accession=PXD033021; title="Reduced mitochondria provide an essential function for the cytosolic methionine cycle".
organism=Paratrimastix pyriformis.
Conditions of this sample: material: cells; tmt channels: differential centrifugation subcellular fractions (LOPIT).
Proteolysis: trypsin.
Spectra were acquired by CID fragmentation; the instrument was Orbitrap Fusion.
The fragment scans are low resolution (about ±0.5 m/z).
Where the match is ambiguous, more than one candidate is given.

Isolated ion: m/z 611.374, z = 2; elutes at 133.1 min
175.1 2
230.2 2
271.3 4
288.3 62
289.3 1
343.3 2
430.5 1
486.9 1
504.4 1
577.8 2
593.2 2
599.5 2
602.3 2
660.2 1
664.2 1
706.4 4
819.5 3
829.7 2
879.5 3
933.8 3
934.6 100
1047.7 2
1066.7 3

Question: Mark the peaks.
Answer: 175.1: y1 | 288.3: y2 | 879.5: y7 | 343.3: b1 | 593.2: b3 | 706.4: b4 | 819.5: b5 | 934.6: b6 | 1047.7: b7 | 271.3: y2-NH3

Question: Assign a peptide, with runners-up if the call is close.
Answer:
1. (+229.16)-LSYLLDLR 0.99